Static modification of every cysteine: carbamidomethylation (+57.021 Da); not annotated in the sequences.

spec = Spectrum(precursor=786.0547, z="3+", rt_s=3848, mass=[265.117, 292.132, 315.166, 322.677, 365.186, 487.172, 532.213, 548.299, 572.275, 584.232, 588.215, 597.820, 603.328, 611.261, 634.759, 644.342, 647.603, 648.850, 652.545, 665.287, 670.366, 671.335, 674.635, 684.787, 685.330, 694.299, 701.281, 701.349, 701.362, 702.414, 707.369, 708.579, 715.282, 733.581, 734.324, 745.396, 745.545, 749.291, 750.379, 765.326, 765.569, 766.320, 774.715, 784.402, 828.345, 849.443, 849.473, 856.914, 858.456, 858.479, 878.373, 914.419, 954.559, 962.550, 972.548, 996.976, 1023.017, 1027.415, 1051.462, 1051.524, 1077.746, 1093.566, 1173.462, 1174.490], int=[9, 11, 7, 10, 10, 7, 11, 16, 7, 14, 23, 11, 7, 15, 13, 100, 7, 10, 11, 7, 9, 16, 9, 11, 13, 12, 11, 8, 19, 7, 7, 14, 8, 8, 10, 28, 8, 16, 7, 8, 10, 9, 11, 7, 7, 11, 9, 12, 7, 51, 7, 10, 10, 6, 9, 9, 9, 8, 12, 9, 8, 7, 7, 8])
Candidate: YMEYQLTNENVILTPGPAFR (90%)
Elemental formula: C107H162N26O32S | Calculated mass: 2355.1569 Da | Precursor error: -6.2 ppm | Explained intensity: 30% | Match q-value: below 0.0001 | Precursor neutral mass: 2355.142 Da
Fragment matches: 322.677: y6(2+); 644.342: y6; 648.850: y12-NH3(2+); 715.282: b5; 745.396: y7; 828.345: b6; 858.479: y8; 954.559: y9-NH3; 1023.017: y18-NH3(2+)

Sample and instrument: The sample: organism: Macaca fascicularis; material: sperm. Proteolysis: trypsin. These spectra were measured on timsTOF Pro.